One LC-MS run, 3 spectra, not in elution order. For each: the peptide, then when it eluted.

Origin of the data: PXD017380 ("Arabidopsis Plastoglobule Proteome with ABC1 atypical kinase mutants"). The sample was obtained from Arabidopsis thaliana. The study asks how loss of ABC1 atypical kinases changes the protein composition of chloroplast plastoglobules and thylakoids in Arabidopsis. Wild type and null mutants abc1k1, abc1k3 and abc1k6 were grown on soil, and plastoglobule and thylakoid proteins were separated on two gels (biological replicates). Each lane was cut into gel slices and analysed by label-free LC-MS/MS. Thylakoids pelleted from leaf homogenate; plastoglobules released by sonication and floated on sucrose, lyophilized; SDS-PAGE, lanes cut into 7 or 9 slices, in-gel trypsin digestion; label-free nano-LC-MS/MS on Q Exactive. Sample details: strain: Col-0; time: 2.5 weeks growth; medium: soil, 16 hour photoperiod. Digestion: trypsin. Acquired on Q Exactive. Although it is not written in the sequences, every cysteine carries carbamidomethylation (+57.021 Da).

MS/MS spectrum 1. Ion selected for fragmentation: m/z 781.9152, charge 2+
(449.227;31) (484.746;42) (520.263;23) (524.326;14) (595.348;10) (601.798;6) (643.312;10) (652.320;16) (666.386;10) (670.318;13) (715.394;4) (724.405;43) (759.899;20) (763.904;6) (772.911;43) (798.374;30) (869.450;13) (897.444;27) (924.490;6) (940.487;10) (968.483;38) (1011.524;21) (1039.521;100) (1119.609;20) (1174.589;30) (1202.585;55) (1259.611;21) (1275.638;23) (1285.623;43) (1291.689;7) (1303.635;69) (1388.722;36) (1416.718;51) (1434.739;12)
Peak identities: y5 at 595.348, y6 +A at 666.386, y10 at 1119.609, y12 +AT at 1291.689, y13²⁺ +R at 724.405, b6 at 670.318, b7 +Q at 798.374, b8 +V at 897.444, b8²⁺ at 449.227, b9 +A at 968.483, b9²⁺ at 484.746, b10 +A at 1039.521, b10²⁺ at 520.263, b11 +Y at 1202.585, b11²⁺ at 601.798, b12 +T at 1303.635, b12²⁺ at 652.320, b13 +L at 1416.718, y13-H2O²⁺ at 715.394, b12-H2O at 1285.623, b12-H2O²⁺ at 643.312, a8 at 869.450, a9 at 940.487, a10 at 1011.524, a11 at 1174.589, a12 at 1275.638, a13 at 1388.722, precursor-H2O²⁺ at 772.911
Putative IDs:
1. DRATPEQVAAYTLK - 99%
Retention time: 30.1 min

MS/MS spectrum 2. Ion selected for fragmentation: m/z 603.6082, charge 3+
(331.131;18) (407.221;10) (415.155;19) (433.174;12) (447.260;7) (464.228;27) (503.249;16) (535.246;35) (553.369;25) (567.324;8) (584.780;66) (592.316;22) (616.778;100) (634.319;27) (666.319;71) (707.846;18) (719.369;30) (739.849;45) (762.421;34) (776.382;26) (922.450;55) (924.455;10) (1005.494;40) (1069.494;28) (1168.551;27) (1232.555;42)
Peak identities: y4 at 464.228, y5 +K at 592.316, y7 +GL at 762.421, y8 +C at 922.450, y9 +M(+15.99) at 1069.494, y9²⁺ at 535.246, y10 +Y at 1232.555, y10²⁺ at 616.778, y11²⁺ +V at 666.319, y12²⁺ +F at 739.849, b3 +DNT at 331.131, y9-CH4SO at 1005.494, y9-CH4SO²⁺ at 503.249, y10-CH4SO at 1168.551, y10-CH4SO²⁺ at 584.780, y11-CH4SO²⁺ at 634.319, y12-CH4SO²⁺ at 707.846
Putative IDs:
1. DNTFVYM(+15.99)CGLKGMEK - 99%
Retention time: 31.6 min

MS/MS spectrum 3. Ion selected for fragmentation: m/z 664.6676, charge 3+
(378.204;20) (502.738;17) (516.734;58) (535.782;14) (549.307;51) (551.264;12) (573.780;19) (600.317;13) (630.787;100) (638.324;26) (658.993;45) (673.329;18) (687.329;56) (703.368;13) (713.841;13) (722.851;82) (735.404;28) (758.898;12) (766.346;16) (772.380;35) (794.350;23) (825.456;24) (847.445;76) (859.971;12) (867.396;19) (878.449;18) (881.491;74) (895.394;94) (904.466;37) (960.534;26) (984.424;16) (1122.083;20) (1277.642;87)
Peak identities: y4 at 378.204, y9 at 847.445, y10 +L at 960.534, y11²⁺ +H at 549.307, b5 at 551.264, b7 +NE at 794.350, b8 +T at 895.394, b9²⁺ +H at 516.734, b11²⁺ +LD at 630.787, b12²⁺ +L at 687.329, b13²⁺ +A at 722.851, b14²⁺ +V at 772.380, b13-H2O²⁺ at 713.841, a8 at 867.396, precursor-NH3³⁺ at 658.993
Putative IDs:
1. RSYSGNETHLDLAVASGSK - 99%
Retention time: 26.2 min